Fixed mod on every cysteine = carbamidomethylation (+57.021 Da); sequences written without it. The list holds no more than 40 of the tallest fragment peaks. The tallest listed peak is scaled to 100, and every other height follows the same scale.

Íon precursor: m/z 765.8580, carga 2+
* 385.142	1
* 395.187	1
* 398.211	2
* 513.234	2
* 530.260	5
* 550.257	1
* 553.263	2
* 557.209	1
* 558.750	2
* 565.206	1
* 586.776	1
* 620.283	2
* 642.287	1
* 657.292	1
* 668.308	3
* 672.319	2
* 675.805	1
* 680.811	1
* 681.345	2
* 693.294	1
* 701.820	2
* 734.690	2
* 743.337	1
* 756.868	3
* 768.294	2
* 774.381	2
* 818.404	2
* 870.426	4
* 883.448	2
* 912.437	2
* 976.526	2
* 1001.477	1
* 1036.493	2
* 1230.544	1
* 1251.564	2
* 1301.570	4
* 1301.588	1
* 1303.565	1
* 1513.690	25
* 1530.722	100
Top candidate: KTANDMIHAENMR
Reliability: 99%
Molecular formula: C61H103N21O21S2
Calculated mass: 1529.7079 Da
Precursor error: -4.2 ppm
Matched intensity: 68%
Cleavages seen: 8 of 12
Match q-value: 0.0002
Labelled peaks: b4-NH3 = 398.211, b5-NH3 = 513.234, b5 = 530.260, y9²⁺ = 558.750, y5 = 620.283, y11-H2O²⁺ = 642.287, y12-NH3²⁺ = 693.294, y12²⁺ = 701.820, parent-H2O²⁺ = 756.868, b7 = 774.381, y7 = 870.426, y8 = 1001.477, y10 = 1230.544, y11 = 1301.570, parent = 1530.722

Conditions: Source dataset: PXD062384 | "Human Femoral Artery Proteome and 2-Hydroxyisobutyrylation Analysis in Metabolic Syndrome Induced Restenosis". Sample origin: Homo sapiens. The enzyme used for digestion was trypsin. Run on timsTOF Pro. Note that fragments of known charge are reported as if singly charged.